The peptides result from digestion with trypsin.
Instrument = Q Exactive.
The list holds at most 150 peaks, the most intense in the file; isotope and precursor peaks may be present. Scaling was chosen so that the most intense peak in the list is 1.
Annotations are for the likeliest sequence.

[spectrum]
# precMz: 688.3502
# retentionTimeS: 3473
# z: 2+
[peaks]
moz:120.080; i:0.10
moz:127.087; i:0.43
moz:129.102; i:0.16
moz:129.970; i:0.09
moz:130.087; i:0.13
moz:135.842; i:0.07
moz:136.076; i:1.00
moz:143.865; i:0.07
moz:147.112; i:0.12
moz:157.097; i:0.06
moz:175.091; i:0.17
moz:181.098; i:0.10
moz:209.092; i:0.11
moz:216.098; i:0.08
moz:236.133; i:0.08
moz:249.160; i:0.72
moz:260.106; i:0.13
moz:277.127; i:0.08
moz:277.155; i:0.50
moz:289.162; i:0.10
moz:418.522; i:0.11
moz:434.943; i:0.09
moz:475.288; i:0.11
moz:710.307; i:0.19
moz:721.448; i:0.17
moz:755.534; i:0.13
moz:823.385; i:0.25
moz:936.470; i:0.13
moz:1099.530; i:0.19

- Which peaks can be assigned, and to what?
  y2	289.162
y5	710.307
y6	823.385
y7	936.470
y8	1099.530
b2	277.155
a2	249.160
Y immonium	136.076

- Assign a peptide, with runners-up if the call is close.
  YLYLIEYENR [99%]